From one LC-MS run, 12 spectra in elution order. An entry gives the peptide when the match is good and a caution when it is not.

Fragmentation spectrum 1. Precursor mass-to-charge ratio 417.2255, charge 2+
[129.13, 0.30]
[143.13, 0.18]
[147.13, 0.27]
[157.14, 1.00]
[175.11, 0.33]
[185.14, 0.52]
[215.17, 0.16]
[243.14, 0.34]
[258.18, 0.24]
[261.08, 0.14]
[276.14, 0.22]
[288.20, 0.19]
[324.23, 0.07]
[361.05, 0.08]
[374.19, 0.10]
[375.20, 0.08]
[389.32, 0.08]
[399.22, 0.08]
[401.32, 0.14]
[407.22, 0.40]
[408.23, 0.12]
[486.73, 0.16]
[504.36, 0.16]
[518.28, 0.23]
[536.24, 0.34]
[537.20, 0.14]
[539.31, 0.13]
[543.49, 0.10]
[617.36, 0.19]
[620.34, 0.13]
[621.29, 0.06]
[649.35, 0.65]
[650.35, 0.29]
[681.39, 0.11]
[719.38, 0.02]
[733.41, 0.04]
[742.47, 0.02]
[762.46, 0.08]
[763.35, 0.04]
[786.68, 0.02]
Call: ALIEMEK
Estimated confidence: very high
Modifications: none
Monoisotopic mass: 832.4364 Da
Precursor mass error: +0.0 ppm
Fragment ions: 157.14 = a2, 649.35 = y5, 185.14 = b2, 407.22 = y3, 536.24 = y4, 129.13 = y1-H2O, 650.35 = y5 M+1, 147.13 = y1, 258.18 = y2-H2O, 518.28 = y4-H2O, 276.14 = y2, 537.20 = y4 M+1, 399.22 = a4, 762.46 = y6, 389.32 = y3-H2O, 763.35 = y6 M+1

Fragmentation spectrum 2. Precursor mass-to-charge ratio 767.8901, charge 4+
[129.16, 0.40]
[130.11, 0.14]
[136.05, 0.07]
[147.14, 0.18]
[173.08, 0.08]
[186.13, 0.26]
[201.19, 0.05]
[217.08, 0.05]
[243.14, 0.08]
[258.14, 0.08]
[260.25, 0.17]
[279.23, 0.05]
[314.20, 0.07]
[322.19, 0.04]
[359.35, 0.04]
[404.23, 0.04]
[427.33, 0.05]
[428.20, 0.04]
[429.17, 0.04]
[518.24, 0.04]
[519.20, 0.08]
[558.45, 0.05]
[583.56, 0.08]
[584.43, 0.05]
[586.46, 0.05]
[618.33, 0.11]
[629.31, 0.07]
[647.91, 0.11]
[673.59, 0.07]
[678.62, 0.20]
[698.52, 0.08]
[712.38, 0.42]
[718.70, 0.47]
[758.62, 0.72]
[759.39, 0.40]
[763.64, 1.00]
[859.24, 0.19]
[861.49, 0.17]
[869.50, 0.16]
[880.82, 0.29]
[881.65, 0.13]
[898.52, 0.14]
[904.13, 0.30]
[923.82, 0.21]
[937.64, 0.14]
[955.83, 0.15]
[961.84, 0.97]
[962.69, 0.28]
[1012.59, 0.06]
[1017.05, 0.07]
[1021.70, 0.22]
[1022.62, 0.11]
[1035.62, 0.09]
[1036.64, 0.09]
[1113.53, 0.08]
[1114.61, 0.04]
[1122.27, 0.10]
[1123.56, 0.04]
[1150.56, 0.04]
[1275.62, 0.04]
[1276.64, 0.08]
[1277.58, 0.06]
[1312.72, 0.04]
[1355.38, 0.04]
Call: no peptide assigned

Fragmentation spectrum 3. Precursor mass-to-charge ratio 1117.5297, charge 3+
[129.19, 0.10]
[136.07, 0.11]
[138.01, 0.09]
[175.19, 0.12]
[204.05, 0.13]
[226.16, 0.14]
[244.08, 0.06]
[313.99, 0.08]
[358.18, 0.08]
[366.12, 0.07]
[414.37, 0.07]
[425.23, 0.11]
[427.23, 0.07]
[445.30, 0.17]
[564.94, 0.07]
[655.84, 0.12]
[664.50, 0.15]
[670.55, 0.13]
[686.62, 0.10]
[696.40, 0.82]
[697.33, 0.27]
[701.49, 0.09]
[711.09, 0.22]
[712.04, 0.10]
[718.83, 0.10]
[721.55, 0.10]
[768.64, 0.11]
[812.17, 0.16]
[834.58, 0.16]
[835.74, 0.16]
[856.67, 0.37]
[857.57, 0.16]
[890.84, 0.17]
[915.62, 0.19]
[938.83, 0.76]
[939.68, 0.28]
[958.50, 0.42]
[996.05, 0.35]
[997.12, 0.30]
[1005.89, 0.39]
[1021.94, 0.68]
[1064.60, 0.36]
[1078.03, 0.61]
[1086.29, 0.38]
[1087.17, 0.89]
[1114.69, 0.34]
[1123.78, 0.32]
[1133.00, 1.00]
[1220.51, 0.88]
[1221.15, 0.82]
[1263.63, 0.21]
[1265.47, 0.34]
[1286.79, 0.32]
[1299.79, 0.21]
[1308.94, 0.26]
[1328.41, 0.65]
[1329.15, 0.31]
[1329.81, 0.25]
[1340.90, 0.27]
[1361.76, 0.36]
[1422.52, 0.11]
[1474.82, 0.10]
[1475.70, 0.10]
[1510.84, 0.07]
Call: unassigned

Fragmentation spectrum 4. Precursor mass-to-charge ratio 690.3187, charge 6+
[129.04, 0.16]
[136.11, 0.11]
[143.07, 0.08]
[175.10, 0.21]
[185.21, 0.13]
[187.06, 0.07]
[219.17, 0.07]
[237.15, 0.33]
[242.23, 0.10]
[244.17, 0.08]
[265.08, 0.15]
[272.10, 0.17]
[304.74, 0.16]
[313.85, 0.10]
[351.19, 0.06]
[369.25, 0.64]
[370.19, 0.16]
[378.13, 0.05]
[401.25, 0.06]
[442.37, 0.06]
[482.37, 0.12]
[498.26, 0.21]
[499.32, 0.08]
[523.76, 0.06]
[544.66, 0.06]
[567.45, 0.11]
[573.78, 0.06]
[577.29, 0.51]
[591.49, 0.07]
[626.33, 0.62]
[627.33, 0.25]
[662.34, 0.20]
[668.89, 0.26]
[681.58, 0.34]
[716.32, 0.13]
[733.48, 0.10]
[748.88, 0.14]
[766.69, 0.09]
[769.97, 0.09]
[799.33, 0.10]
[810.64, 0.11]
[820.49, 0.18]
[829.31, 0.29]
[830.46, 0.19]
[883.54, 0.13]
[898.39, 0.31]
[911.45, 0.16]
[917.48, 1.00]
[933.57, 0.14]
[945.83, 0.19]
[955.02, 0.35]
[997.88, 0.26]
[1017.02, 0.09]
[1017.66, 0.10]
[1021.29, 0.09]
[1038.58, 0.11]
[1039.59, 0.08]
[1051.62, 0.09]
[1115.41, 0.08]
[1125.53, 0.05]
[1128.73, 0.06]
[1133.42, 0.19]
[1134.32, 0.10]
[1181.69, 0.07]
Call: TYLQQHEETPASHEKEGYHQLNAGIEGCCSGIQEPPR
Estimated confidence: high
Modifications: none
Monoisotopic mass: 4135.8752 Da
Precursor mass error: -1.6 ppm
Fragment ions: 917.48 = b24 3+, 369.25 = y3, 626.33 = y5, 955.02 = b16 2+ or b25 3+, 237.15 = a2, 898.39 = b23 3+, 627.33 = y5 M+1, 498.26 = y4, 175.10 = y1, 1133.42 = b19 2+, 272.10 = y2, 370.19 = y3 M+1, 265.08 = b2, 185.21 = y3 2+, 883.54 = y8, 136.11 = imm. Y, 313.85 = y5 2+, 1017.02 = b27 3+, 499.32 = y4 M+1, 1115.41 = y21 2+, 573.78 = y11 2+, 351.19 = y3-H2O, 442.37 = y8 2+, 378.13 = b3

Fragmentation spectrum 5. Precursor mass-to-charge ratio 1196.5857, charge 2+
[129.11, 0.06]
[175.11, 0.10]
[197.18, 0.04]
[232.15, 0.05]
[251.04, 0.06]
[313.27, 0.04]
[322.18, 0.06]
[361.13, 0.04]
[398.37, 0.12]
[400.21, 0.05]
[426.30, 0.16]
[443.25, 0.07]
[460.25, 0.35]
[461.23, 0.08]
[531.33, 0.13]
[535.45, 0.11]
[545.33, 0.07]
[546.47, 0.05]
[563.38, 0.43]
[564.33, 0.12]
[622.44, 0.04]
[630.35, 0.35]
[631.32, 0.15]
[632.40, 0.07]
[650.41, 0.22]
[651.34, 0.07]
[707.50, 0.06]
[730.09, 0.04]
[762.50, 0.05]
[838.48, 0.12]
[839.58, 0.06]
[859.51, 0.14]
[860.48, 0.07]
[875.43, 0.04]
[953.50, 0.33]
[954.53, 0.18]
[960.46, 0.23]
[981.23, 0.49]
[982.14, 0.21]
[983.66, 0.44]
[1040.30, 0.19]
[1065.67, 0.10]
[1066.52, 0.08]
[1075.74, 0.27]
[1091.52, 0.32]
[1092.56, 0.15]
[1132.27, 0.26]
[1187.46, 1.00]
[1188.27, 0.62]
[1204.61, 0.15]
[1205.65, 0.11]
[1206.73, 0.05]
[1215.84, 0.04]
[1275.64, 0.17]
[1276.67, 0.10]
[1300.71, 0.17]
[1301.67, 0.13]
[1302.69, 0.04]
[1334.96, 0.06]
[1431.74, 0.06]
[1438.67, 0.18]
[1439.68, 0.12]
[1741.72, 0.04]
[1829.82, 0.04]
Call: unassigned

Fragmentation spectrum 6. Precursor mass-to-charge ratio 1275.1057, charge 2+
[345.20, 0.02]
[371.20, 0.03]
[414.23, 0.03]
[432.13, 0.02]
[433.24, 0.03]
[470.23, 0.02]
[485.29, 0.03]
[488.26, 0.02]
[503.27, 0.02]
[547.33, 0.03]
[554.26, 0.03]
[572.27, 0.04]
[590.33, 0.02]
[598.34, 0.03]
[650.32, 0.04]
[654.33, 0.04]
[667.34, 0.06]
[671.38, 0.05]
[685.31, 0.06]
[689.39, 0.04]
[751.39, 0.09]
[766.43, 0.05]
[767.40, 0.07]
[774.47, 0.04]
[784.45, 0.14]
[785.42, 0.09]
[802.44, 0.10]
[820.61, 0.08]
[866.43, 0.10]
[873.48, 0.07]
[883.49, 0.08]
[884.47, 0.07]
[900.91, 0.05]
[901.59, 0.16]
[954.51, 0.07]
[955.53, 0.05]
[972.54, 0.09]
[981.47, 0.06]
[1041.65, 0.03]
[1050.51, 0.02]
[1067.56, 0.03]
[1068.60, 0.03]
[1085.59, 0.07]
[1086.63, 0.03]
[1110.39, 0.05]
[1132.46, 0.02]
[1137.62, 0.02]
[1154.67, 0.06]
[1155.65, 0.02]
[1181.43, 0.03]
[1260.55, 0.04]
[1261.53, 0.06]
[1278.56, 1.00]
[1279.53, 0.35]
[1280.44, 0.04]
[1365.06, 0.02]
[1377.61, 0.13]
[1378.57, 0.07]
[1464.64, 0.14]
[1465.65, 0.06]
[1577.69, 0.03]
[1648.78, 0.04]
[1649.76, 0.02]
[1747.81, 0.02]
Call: unassigned

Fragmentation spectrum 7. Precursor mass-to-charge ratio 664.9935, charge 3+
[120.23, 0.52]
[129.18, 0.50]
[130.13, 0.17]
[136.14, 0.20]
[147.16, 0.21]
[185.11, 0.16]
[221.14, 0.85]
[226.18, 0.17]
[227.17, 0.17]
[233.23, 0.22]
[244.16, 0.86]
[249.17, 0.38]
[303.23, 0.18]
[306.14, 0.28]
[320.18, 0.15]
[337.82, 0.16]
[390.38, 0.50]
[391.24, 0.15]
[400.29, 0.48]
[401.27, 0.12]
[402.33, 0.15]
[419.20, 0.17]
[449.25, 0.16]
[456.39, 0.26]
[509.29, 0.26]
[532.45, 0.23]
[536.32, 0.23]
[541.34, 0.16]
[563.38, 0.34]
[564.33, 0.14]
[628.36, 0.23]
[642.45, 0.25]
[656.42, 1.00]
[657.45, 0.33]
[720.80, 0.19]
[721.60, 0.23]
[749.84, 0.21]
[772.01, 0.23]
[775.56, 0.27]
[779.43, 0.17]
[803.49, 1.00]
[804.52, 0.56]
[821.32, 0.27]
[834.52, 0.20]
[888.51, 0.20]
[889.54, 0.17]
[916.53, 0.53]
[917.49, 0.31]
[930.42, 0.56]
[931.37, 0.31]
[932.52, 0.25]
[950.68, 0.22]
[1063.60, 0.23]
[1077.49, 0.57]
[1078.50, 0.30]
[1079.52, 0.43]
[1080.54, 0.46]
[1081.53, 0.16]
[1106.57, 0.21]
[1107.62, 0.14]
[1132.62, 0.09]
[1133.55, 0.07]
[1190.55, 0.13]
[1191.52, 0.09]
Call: no peptide assigned

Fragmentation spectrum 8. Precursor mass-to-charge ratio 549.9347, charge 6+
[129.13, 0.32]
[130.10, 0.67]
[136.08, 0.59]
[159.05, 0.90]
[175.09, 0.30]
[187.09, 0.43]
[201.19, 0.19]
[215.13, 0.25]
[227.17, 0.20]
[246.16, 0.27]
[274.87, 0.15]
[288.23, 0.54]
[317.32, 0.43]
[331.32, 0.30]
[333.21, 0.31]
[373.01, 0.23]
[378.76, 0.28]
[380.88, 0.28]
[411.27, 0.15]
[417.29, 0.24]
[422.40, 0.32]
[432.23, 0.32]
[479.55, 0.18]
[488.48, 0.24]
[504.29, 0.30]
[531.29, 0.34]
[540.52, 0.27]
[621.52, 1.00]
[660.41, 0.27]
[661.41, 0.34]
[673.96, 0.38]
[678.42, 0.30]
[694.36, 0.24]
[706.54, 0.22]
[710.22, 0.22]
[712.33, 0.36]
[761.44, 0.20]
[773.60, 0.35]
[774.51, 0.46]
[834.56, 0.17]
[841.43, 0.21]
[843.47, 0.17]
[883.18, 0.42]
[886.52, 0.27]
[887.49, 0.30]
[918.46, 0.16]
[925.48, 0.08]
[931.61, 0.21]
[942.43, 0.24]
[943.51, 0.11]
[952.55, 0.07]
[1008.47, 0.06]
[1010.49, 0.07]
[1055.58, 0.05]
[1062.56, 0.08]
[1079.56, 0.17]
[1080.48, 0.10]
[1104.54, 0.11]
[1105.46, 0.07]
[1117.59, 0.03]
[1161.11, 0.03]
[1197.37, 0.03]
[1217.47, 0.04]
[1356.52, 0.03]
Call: not identified

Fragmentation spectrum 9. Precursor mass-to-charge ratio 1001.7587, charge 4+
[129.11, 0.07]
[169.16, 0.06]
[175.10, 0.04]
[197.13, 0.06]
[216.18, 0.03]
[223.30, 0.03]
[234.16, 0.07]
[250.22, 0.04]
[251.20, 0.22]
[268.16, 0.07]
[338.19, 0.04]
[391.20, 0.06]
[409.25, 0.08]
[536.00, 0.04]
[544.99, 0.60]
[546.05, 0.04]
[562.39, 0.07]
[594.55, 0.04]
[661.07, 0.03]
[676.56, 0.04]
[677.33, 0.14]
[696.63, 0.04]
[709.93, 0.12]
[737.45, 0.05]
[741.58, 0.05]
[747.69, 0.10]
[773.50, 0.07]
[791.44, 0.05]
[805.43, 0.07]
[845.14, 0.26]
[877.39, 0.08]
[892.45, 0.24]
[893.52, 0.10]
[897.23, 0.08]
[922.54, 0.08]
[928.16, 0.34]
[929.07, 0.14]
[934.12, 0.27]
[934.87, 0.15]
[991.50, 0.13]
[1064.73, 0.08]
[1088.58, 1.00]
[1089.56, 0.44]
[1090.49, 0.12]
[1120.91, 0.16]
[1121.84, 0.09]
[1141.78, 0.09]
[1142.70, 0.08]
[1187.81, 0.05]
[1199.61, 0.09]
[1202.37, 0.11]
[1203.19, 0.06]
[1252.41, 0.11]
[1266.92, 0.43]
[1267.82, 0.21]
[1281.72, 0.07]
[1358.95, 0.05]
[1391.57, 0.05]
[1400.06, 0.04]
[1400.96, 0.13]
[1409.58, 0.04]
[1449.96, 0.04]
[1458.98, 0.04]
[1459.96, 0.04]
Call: LHSAPGLDLSKPLTAEMEHVLYEPSTVPVSQDSSNVR
Estimated confidence: very high
Modifications: none
Monoisotopic mass: 4002.9997 Da
Precursor mass error: +1.5 ppm
Fragment ions: 1088.58 = y10, 544.99 = y10 2+, 1089.56 = y10 M+1, 1266.92 = b23 2+, 845.14 = b23 3+, 892.45 = y8, 251.20 = b2, 1120.91 = b21 2+, 677.33 = y6, 991.50 = y9 or b10, 709.93 = b20 3+, 1252.41 = y22 2+, 1202.37 = b22 2+, 747.69 = b21 3+, 893.52 = y8 M+1, 1199.61 = y33 3+ or b12-NH3, 409.25 = b4, 773.50 = b8-H2O, 805.43 = y7, 562.39 = y5, 391.20 = b4-H2O, 1358.95 = b25 2+, 791.44 = b8, 1449.96 = b27-H2O 2+, 1458.98 = b27 2+, 594.55 = y11 2+, 338.19 = b3, 175.10 = y1, 223.30 = a2

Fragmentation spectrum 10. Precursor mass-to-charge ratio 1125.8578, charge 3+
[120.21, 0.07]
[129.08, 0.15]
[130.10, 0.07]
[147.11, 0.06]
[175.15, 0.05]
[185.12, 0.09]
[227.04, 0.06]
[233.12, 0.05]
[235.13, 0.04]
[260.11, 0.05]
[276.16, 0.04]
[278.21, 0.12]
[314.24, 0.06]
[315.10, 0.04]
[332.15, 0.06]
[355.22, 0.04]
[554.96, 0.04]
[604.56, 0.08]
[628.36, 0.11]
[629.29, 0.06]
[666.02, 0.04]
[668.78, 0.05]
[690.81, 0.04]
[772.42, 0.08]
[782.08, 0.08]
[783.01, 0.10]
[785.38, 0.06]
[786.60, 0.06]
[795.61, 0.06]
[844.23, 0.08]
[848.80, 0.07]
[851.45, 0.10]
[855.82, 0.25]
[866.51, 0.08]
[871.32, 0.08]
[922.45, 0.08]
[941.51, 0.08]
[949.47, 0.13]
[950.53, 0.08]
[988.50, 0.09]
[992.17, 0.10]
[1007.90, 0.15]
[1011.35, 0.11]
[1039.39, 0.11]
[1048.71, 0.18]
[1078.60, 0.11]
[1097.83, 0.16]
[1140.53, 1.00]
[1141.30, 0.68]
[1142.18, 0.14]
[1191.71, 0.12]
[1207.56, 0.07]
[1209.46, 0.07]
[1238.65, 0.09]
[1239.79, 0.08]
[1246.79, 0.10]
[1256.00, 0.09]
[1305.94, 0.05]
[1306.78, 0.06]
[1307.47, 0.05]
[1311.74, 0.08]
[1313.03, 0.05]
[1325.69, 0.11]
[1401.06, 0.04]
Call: no reliable match

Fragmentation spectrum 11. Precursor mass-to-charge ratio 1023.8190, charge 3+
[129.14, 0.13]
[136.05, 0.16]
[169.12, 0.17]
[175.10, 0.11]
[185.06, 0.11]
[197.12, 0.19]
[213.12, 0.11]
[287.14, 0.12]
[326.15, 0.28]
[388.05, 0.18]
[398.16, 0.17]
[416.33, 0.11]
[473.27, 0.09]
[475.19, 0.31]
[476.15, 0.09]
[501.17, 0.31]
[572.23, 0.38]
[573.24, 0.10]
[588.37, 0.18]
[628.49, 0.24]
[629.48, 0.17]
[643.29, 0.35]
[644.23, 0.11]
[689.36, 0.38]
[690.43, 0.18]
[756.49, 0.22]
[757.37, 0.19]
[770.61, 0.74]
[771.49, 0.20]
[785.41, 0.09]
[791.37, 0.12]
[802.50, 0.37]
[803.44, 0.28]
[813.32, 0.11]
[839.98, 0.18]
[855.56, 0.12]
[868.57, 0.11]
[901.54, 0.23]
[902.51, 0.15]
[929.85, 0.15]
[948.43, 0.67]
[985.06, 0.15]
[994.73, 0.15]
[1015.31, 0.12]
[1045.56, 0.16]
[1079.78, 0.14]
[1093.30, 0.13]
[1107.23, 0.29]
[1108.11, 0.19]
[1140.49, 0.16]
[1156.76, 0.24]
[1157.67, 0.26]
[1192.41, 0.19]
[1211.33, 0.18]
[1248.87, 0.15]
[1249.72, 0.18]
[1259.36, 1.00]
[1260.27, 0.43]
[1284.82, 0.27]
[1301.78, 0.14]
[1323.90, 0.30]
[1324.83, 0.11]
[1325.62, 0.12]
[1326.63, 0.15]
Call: unidentified

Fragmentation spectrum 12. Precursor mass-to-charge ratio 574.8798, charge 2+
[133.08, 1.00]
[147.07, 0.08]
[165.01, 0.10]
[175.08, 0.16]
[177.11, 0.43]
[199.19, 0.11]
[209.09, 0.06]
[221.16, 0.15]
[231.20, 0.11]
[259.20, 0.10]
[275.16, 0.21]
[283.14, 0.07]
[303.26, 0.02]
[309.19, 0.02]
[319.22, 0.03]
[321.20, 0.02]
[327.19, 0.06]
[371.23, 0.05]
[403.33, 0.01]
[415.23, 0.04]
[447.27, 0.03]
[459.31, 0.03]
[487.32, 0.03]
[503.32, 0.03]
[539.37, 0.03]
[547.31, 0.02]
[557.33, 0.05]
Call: VVGALLHALKK
Estimated confidence: high
Modifications: none
Monoisotopic mass: 1147.7441 Da
Precursor mass error: +0.8 ppm
Fragment ions: 275.16 = y2, 199.19 = b2, 147.07 = y1, 327.19 = b4, 371.23 = y3-NH3, 447.27 = y8 2+, 459.31 = y4, 309.19 = b4-H2O

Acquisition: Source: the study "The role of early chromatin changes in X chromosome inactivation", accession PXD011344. Biological source: Mus musculus. Sample details: strain: TX1072 female embryonic stem cell line or derived clone; material: embryonic stem cell nuclear extract; extract: anti-FLAG immunoprecipitation, on-bead digest. Enzyme: trypsin. Instrument = Orbitrap Fusion; fragmentation = HCD. Low-resolution MS/MS; allow 0.5 m/z on fragment masses.